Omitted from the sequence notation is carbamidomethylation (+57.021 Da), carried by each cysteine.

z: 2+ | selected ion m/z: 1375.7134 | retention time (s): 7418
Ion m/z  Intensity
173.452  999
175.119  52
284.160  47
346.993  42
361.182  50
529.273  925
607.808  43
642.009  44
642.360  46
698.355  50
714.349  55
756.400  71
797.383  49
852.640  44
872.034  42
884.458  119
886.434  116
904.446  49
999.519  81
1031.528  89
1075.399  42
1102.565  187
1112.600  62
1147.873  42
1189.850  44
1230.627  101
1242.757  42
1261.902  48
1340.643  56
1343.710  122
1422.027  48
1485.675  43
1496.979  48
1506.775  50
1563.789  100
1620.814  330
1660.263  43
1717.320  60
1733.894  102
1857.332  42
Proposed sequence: TTVLDAMATLLGGYLQAFQNIPAGER (very strong, 99%)
Modifications: none; Monoisotopic mass: 2749.4109 Da; Cleavages seen: 15 of 25; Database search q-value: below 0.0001; Species: Sulfurospirillum multivorans; Order not fixed by the main ion series: T1-T9, P22-A23, G24-E25
Labelled peaks: 175.119 y1, 361.182 y3, 529.273 y5, 642.360 y6, 756.400 y7, 884.458 y8, 1031.528 y9, 1102.565 y10, 1230.627 y11, 1343.710 y12, 1506.775 y13, 1563.789 y14, 1620.814 y15, 1733.894 y16, 904.446 b9, 284.160 b3-H2O, 714.349 b7-H2O, 886.434 b9-H2O, 999.519 b10-H2O, 1112.600 b11-H2O

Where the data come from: Species listed for the study: Sulfurospirillum multivorans and Sulfurospirillum cavolei NBRC 109482. Experimental condition: material: cells; extract: crude extract, short SDS gel cleanup. Enzyme used for proteolysis: trypsin. Instrument used: Orbitrap Fusion. Fragmentation used: HCD.